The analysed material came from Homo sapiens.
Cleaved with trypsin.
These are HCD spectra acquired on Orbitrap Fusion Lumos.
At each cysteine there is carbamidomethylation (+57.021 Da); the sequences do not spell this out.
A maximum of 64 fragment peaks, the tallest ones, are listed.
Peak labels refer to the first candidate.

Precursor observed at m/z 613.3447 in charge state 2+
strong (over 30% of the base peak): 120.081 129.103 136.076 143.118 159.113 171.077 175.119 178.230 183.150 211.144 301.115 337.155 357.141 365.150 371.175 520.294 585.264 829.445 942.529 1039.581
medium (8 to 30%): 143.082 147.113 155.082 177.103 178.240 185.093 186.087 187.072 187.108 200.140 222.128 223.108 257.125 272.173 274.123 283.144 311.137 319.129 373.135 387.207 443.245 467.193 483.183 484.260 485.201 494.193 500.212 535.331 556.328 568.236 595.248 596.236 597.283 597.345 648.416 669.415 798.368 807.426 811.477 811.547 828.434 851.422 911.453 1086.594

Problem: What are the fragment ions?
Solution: 443.25: y3, 556.33: y4, 669.42: y5, 829.45: y6, 942.53: y7, 1039.58: y8, 520.29: y8(2+), 187.11: b2, 159.11: a2, 371.18: internal PLC, 387.21: internal LCI, 484.26: internal PLCI, 597.35: internal PLCIL, 136.08: immonium Y

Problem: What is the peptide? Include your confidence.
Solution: SVPLCILYEK(+4)
Assignment confidence: 99%